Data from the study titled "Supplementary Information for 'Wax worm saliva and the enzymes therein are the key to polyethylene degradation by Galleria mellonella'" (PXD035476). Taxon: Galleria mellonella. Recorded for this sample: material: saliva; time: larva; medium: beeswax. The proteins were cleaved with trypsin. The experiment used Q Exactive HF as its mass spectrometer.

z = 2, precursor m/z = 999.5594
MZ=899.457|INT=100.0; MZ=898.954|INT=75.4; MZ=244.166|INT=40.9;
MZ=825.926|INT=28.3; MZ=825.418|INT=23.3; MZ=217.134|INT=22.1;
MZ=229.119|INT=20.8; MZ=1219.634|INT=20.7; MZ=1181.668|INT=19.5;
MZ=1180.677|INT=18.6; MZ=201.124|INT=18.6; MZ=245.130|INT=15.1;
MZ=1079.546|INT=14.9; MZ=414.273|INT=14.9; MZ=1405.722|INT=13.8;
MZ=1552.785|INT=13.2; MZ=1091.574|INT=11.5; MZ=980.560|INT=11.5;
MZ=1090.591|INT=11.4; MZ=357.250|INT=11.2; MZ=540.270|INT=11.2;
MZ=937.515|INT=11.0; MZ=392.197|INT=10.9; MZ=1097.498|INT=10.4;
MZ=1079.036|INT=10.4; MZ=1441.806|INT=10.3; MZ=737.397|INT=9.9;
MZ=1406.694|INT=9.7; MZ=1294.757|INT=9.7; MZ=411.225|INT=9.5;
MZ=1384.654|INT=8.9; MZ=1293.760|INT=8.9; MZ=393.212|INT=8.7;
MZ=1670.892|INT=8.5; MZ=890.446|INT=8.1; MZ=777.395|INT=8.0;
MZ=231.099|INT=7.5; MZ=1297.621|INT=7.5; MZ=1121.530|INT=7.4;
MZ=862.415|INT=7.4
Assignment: EVVTEFLSLYK[+57.0215]AGFIPK
Confidence: less likely
Measured neutral mass: 1997.104 Da
Annotated peaks: 201.124 = a2, 229.119 = b2, 244.166 = y2, 357.250 = y3, 411.225 = b4-H2O, 540.270 = b5-H2O, 980.560 = y8, 1180.677 = y10, 1293.760 = y11, 1294.757 = y11 13C